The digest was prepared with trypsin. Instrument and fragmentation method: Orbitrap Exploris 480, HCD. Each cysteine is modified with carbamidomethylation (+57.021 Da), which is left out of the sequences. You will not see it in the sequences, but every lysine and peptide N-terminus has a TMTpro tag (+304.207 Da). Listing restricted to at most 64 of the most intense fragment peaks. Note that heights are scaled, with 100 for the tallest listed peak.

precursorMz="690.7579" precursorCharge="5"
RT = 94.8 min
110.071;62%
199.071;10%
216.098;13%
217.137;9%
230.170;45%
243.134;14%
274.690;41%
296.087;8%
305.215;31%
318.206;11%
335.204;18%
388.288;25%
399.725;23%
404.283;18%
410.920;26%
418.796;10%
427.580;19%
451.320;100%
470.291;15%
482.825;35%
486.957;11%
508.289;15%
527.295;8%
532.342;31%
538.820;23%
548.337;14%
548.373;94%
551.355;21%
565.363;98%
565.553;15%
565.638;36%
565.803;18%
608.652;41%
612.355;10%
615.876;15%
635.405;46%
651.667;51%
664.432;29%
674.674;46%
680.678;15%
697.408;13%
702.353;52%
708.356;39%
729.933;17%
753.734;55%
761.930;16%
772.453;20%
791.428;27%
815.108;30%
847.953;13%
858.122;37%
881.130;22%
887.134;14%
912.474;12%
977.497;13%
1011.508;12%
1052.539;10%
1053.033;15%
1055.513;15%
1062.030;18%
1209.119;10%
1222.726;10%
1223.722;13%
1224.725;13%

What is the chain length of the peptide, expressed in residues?
The peptide has 23 residues.

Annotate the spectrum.
y1 = 451.320 | y2 = 548.373 | y2++ = 274.690 | y3 = 635.405 | y3++ = 318.206 | b3++ = 470.291 | b4++ = 538.820 | b5++ = 612.355 | b6+++ = 427.580 | b7++ = 697.408 | b8++ = 761.930 | b8+++ = 508.289 | b9+++ = 527.295 | b10++ = 847.953 | b10+++ = 565.638 | b11++ = 912.474 | b11+++ = 608.652 | b12+++ = 651.667 | b13+++ = 680.678 | b13-H2O++ = 1011.508 | b14-H2O++ = 1062.030 | internal LE = 243.134 | internal KD = 548.337 | immonium H = 110.071 | tag ion = 305.215

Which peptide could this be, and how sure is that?
1) SKDHFGLEGDEESTMLEDSVSPK, 99%

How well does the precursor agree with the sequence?
We calculate m/z 690.7571, so the error is +1.2 ppm.

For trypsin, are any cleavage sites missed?
The chain stayed uncut after K2, which makes 1.